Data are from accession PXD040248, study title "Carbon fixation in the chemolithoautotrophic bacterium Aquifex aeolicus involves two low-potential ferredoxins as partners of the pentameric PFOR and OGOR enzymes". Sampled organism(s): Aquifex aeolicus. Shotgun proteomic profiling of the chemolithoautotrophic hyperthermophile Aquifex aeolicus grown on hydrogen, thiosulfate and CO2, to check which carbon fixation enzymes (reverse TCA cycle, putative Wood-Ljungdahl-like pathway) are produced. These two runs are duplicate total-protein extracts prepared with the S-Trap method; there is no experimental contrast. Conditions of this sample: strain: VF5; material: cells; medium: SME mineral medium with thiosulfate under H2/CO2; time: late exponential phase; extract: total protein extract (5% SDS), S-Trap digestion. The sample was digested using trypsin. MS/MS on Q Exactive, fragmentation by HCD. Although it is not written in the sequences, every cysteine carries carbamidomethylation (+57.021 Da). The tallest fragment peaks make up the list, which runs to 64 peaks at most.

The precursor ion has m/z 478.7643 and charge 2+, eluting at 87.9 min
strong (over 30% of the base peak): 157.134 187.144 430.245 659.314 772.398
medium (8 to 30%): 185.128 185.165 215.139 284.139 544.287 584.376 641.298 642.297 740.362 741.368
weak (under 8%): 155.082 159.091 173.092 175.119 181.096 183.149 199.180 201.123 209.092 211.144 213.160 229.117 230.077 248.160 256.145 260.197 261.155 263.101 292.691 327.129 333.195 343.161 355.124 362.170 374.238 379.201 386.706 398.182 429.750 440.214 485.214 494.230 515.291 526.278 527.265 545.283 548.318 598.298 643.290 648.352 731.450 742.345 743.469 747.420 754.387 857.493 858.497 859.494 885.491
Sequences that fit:
  AIIDNPWK, confident
PTMs: none; Precursor mass error: +1.4 ppm; Share of listed intensity explained: 61%; Bonds covered: 6 of 7; Protein: Cytochrome c (cyc, O66458); Measured neutral mass: 955.514 Da; Residues the ladder does not order: W7-K8
What each peak is:
  157.134 a2+
  772.398 y6+
  659.314 y5+
  430.245 y3+
  544.287 y4+
  185.128 b2+
  284.139 int(PW)
  641.298 y5-H2O+
  343.161 int(IDN)
  527.265 y4-NH3+
  256.145 int(PW-CO)
  333.195 y2+
  229.117 int(ID)
  159.091 Imm-W
  440.214 int(IDNP)
  201.123 int(ID-CO)
  230.077 int(DN)
  526.278 y4-H2O+
  327.129 int(DNP)
  885.491 y7+
  398.182 int(NPW)
  386.706 y6++
  754.387 y6-H2O+